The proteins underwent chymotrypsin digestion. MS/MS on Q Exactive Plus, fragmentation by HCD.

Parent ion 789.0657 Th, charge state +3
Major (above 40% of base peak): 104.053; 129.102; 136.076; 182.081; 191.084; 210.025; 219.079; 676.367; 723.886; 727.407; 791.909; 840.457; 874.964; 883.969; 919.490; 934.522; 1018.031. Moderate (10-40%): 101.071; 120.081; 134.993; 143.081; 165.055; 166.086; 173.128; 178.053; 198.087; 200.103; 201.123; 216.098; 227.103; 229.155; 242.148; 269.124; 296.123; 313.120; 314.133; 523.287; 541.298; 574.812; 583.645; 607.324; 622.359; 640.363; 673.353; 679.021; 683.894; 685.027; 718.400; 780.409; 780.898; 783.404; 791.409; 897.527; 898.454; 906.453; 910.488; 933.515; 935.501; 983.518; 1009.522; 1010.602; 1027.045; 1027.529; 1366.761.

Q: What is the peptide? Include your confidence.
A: ISNRNKAILQLDSPESAQSMY
Match probability: 0.99

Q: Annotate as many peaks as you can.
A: 101.071 imm. Q, 104.053 imm. M, 136.076 imm. Y, 173.128 a2, 182.081 y1, 191.084 int SM-CO, 198.087 int QS-H2O, 200.103 int AQ, 201.123 b2, 216.098 int QS, 219.079 int SM, 227.103 int PE, 242.148 int LQ, 296.123 int SPE-H2O, 313.120 y2, 314.133 int SPE, 683.894 b12++, 718.400 b13-H2O++, 727.407 b13++, 840.457 b15++, 874.964 b16-H2O++, 883.969 b16++, 897.527 b8, 910.488 b17-H2O++, 919.490 b17++, 983.518 b18++, 1010.602 b9, 1018.031 b19-H2O++, 1027.045 b19++, 1366.761 b12

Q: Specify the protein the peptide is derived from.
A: Zinc finger protein 638 (ZNF638, Q14966), residues 1040 to 1060.

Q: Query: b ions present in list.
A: b2, b8, b9, b12, b13, b15, b16, b17, b18 and b19.

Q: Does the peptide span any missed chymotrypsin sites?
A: 2, after L9 and L11.

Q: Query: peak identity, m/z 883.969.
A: Ion: b16++. m/z: 883.969. Corresponds to the first 16 residues (ISNRNKAILQLDSPES), charge 2+.